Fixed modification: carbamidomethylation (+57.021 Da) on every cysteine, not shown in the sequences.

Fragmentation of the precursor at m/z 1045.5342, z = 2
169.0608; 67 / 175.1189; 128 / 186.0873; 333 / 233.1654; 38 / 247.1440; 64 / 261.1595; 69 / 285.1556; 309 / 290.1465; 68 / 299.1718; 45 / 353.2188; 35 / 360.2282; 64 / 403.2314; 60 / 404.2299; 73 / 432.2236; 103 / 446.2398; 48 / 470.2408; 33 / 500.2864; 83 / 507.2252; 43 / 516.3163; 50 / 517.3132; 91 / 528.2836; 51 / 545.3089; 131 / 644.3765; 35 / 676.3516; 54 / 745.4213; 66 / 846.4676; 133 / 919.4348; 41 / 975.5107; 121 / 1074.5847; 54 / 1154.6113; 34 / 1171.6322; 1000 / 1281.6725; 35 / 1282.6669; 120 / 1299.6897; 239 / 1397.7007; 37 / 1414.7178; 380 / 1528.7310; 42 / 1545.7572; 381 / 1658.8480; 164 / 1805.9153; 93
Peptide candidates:
1) GQVFLMDQPVETTQLLDR (confidence 0.99)
PTMs: none
Calculated mass: 2089.0514 Da
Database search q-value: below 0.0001
Precursor neutral mass: 2089.054 Da
Ion assignments:
175.1189 y1
290.1465 y2
403.2314 y3
516.3163 y4
644.3765 y5
745.4213 y6
846.4676 y7
975.5107 y8
1074.5847 y9
1171.6322 y10
1299.6897 y11
1414.7178 y12
1545.7572 y13
1658.8480 y14
1805.9153 y15
186.0873 b2
285.1556 b3
432.2236 b4
545.3089 b5
676.3516 b6
919.4348 b8
1154.6113 y10-NH3
1281.6725 y11-H2O
1282.6669 y11-NH3
1397.7007 y12-NH3
1528.7310 y13-NH3
169.0608 b2-NH3
528.2836 b5-NH3
404.2299 a4
517.3132 a5
233.1654 int(FL-CO)
247.1440 int(VF)
261.1595 int(FL)
360.2282 int(VFL)
507.2252 int(FLMD)

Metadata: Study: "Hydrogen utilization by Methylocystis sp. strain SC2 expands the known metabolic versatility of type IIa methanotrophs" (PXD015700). Material from Methylocystis hydrogenophila was analysed. The sample: strain: SC2; material: cells. Proteins were cut into peptides with trypsin. The mass spectrometer was Q Exactive.